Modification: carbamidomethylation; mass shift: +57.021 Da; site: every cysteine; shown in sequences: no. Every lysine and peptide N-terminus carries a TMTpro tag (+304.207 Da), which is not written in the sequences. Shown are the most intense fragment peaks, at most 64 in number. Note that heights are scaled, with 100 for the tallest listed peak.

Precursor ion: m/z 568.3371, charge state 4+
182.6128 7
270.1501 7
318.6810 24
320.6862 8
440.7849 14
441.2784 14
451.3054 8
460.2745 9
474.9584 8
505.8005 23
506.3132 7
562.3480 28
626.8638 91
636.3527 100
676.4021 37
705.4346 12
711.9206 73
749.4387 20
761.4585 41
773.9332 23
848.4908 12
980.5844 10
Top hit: TKDGLEVAVLPHNIR, near certain, 99%
PTMs: only the fixed ones; Elemental formula: C89[13C]14H174N24[15N]4O28; Protein match: Protein RRP5 homolog (PDCD11, Q14690); Position in protein: 647-661; Species: Homo sapiens; Observed mass: 2269.319 Da; Order taken from the database: T1-G4, H12-R15
Peaks accounted for:
182.6128 7 n/a
270.1501 7 y4++
318.6810 24 y5++
320.6862 8 n/a
440.7849 14 n/a
441.2784 14 n/a
451.3054 8 n/a
460.2745 9 y8++
474.9584 8 n/a
505.8005 23 b4++
506.3132 7 n/a
562.3480 28 b5++
626.8638 91 b6++
636.3527 100 y5
676.4021 37 b7++
705.4346 12 n/a
711.9206 73 b8++
749.4387 20 y6
761.4585 41 b9++
773.9332 23 n/a
848.4908 12 n/a
980.5844 10 n/a

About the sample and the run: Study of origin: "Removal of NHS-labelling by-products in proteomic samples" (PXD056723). The study's record names Homo sapiens and Bos taurus. Sample conditions: strain: Expi293; material: cell line tryptic peptides; treatment: Tris quench. enzyme=trypsin. Which instrument and fragmentation? Orbitrap Ascend and HCD.